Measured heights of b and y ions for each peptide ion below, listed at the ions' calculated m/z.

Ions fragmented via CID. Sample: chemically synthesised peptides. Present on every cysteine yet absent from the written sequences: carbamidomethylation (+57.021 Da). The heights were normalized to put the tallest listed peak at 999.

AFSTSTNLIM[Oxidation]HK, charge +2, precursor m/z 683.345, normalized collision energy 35
219.113 111 b2
284.172 111 y2
306.145 67 b3
407.193 22 b4
431.207 488 y3
436.737 22 y7^2
480.253 155 y8^2
530.776 311 y9^2
544.291 400 y4
574.292 999 y10^2
647.827 244 y11^2
657.375 222 y5
709.315 22 b7
771.418 355 y6
822.399 133 b8
872.466 466 y7
935.483 67 b9
959.498 533 y8
1060.546 222 y9
1082.519 67 b10
1147.578 355 y10
1219.578 133 b11

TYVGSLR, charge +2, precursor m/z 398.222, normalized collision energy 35
265.118 519 b2
266.166 70 y5^2
364.187 180 b3
375.235 20 y3
432.257 300 y4
531.325 999 y5

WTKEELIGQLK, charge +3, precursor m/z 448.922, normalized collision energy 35
130.602 40 y2^2
147.113 60 y1
260.197 260 y2
279.684 539 y5^2
288.134 40 b2
336.226 140 y6^2
337.661 60 b5^2
388.255 100 y3
394.203 380 b6^2
416.229 40 b3
445.277 280 y4
465.269 40 y8^2
479.256 20 b8^2
529.316 160 y9^2
543.285 120 b9^2
545.272 20 b4
558.361 999 y5
579.840 739 y10^2
599.827 120 b10^2
671.445 80 y6
674.314 120 b5
787.398 420 b6
929.530 20 y8

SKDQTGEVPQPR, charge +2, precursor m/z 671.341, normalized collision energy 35
216.134 60 b2
272.172 130 y2
331.161 70 b3
400.230 30 y3
442.235 50 y8^2
459.220 40 b4
497.283 999 y4
560.267 60 b5
596.352 350 y5
617.289 30 b6
627.826 40 y11^2
725.394 90 y6
746.332 110 b7
782.416 470 y7
845.400 400 b8
883.463 360 y8
942.453 20 b9
1011.522 170 y9
1070.511 120 b10
1126.549 360 y10

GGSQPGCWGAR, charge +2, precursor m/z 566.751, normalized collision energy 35
175.119 10 y1
202.082 20 b3
303.178 50 y3
330.141 100 b4
402.185 50 y7^2
427.194 20 b5
466.214 70 y8^2
489.257 60 y4
509.730 30 y9^2
538.241 10 y10^2
644.246 20 b7
649.287 10 y5
706.309 40 y6
803.362 999 y7
830.325 30 b8
931.420 30 y8
958.384 20 b10

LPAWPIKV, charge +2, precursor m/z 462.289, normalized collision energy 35
211.144 80 b2
228.663 10 y4^2
246.181 80 y2
282.181 40 b3
357.221 10 y6^2
359.265 20 y3
403.750 200 b7^2
405.747 999 y7^2
456.318 210 y4
468.261 60 b4
565.313 30 b5
642.397 90 y5
678.397 310 b6
713.434 260 y6
806.492 120 b7
810.487 100 y7

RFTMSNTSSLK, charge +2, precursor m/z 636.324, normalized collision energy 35
260.197 143 y2
304.177 36 b2
312.152 36 b5^2
347.229 161 y3
405.224 71 b3
419.697 285 b7^2
434.261 143 y4
463.213 18 b8^2
506.729 36 b9^2
535.309 125 y5
536.265 232 b4
558.274 36 y10^2
563.271 54 b10^2
623.297 143 b5
649.352 36 y6
736.384 89 y7
737.340 303 b6
838.388 303 b7
867.424 71 y8
925.420 321 b8
968.472 107 y9
1012.452 767 b9
1115.540 196 y10
1125.536 999 b10

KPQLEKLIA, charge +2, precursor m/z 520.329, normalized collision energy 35
203.139 70 y2
226.155 210 b2
316.223 10 y3
354.214 40 b3
362.721 10 b6^2
407.755 10 y7^2
419.263 210 b7^2
444.318 40 y4
456.282 130 y8^2
467.298 190 b4
475.805 999 b8^2
573.361 70 y5
596.340 130 b5
686.445 30 y6
724.435 230 b6
814.503 30 y7
837.519 250 b7
911.556 100 y8

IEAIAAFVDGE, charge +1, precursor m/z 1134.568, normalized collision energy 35
419.177 20 y4
498.292 50 b5
566.246 130 y5
569.329 150 b6
637.283 160 y6
708.320 170 y7
716.398 470 b7
815.466 999 b8
821.404 90 y8
892.441 120 y9
930.493 589 b9
987.515 729 b10
1021.484 50 y10

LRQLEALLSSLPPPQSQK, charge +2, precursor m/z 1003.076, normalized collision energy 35
362.203 31 y3
556.327 31 b10^2
587.315 94 y5
640.378 62 b5
684.367 156 y6
711.415 47 b6
781.420 905 y7
824.499 62 b7
868.483 16 y16^2
894.504 62 y8
930.023 47 b17^2
937.583 125 b8
946.534 31 y17^2
981.536 234 y9
1024.615 31 b9
1068.568 94 y10
1111.647 78 b10
1181.652 47 y11
1224.731 999 b11
1294.737 31 y12
1321.784 140 b12
1365.774 62 y13
1418.837 31 b13
1643.948 47 b15

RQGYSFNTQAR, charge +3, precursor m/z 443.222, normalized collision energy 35
175.119 118 y1
238.135 118 y4^2
246.156 294 y2
295.156 411 y5^2
296.646 235 b5^2
342.188 118 b3
368.690 235 y6^2
370.180 529 b6^2
374.215 470 y3
412.206 118 y7^2
427.201 881 b7^2
475.262 588 y4
477.725 470 b8^2
505.252 353 b4
541.754 470 b9^2
577.273 118 b10^2
589.305 940 y5
592.284 999 b5
739.352 764 b6
853.395 235 b7

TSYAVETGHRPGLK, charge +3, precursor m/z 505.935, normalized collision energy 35
189.087 60 b2
352.150 20 b3
423.187 20 b4
433.254 30 y8^2
473.717 10 b9^2
497.775 70 y9^2
547.309 130 y10^2
582.828 210 y11^2
664.359 999 y12^2
685.347 10 b13^2
707.875 90 y13^2

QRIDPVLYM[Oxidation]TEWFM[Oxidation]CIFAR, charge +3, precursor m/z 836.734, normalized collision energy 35
246.156 60 y2
285.167 20 b2
355.203 10 b6^2
393.224 500 y3
398.251 20 b3
407.191 20 y6^2
411.745 50 b7^2
480.725 60 y7^2
493.277 90 b8^2
506.309 100 y4
513.278 190 b4
566.795 150 b9^2
573.765 270 y8^2
610.331 40 b5
617.318 130 b10^2
638.286 40 y9^2
666.339 310 y5
681.840 170 b11^2
688.810 50 y10^2
709.399 180 b6
762.328 150 y11^2
774.879 519 b12^2
813.375 420 y6
822.483 340 b7
848.414 100 b13^2
900.401 80 y13^2
921.931 330 b14^2
949.936 20 y14^2
960.443 579 y7
985.547 190 b8
998.462 180 y15^2
1001.947 250 b15^2
1055.975 20 y16^2
1058.489 959 b16^2
1112.517 30 y17^2
1132.582 999 b9
1146.522 539 y8
1167.541 549 b18^2
1190.568 20 y18^2
1233.630 70 b10
1275.565 110 y9
1362.672 140 b11
1376.613 100 y10
1523.648 30 y11
1548.752 30 b12
1686.711 10 y12